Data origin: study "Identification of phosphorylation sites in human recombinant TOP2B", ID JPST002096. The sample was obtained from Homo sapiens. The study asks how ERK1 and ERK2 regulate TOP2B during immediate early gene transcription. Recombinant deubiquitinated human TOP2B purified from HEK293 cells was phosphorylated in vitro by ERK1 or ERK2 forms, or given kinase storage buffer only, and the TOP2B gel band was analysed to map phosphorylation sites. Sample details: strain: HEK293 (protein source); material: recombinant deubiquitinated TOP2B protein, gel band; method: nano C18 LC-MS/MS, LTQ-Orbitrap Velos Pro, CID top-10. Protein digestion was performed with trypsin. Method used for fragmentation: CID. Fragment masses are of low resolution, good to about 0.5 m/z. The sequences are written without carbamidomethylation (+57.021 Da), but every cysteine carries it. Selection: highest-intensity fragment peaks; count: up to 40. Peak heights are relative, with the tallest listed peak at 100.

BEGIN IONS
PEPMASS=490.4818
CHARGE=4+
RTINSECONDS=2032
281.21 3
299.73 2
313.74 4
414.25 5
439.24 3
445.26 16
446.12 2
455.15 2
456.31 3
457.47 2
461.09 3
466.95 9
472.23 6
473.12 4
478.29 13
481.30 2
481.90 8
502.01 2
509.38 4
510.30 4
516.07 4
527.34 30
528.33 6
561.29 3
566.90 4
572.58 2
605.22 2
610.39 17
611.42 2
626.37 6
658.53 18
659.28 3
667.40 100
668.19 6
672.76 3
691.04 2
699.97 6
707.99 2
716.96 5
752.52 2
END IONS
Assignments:
ion	m/z
y4	414.25
y5	561.29
y10²⁺	566.90
y11²⁺	610.39
y12²⁺	667.40
y13²⁺	716.96
b4	456.31
b5	527.34
b6	626.37
b13²⁺	699.97
y12-H2O²⁺	658.53
b4-NH3	439.24
b5-NH3	510.30
b5 M+1	528.33
Likeliest peptide: KVVEAVNSDSDSEFGIPK + a calcium ion in place of two protons (+37.947 Da) (site open) (confidence 0.40)
Precursor neutral mass: 1957.898 Da